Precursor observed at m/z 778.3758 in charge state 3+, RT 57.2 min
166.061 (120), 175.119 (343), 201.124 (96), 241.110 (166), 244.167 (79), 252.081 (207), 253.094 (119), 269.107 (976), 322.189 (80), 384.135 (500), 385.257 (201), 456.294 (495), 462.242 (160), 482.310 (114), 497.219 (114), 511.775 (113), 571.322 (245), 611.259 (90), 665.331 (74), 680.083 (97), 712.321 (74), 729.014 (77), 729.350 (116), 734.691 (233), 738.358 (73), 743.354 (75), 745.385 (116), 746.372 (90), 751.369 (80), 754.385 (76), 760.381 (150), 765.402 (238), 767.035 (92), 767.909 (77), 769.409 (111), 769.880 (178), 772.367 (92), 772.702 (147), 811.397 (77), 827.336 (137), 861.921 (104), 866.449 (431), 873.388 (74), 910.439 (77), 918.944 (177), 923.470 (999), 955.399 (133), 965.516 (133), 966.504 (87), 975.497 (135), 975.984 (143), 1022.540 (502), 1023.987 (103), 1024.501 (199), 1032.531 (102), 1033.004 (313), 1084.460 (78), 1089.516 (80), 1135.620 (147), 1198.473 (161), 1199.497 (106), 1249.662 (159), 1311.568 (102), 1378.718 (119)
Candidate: MHDLNTDQENLVGTH[Carbamidomethyl]DAPIR
Assignment confidence: highly likely
Lower-ranked matches: n/a
PTMs: carbamidomethylation on H15
Monoisotopic mass: 2332.0866 Da
Error: +8.1 ppm
Intensity explained: 74%
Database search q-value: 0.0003
Annotation:
166.061 120 ?
175.119 343 y1
201.124 96 ?
241.110 166 a2
244.167 79 ?
252.081 207 ?
253.094 119 internal HD
269.107 976 b2
322.189 80 ?
384.135 500 b3
385.257 201 y3
456.294 495 y4
462.242 160 y8^2
482.310 114 ?
497.219 114 b4
511.775 113 y9^2
571.322 245 y5
611.259 90 b5
665.331 74 ?
680.083 97 ?
712.321 74 ?
729.014 77 ?
729.350 116 ?
734.691 233 y19^3
738.358 73 ?
743.354 75 ?
745.385 116 ?
746.372 90 ?
751.369 80 ?
754.385 76 ?
760.381 150 ?
765.402 238 y6
767.035 92 ?
767.909 77 ?
769.409 111 ?
769.880 178 ?
772.367 92 parent-H2O^3
772.702 147 parent-NH3^3
811.397 77 y14^2
827.336 137 b7
861.921 104 y15^2
866.449 431 y7
873.388 74 b15-NH3^2
910.439 77 y16-NH3^2
918.944 177 y16^2
923.470 999 y8
955.399 133 b8
965.516 133 ?
966.504 87 ?
975.497 135 y17^2
975.984 143 ?
1022.540 502 y9
1023.987 103 y18-H2O^2
1024.501 199 y18-NH3^2
1032.531 102 ?
1033.004 313 y18^2
1084.460 78 ?
1089.516 80 ?
1135.620 147 y10
1198.473 161 b10
1199.497 106 ?
1249.662 159 y11
1311.568 102 b11
1378.718 119 y12

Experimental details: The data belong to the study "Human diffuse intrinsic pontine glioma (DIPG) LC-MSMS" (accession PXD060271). The sample originates from Homo sapiens. Sample details: material: cells; extract: anti-Flag immunoprecipitation. Cleaved with trypsin. Recorded with HCD fragmentation (instrument: Q Exactive HF).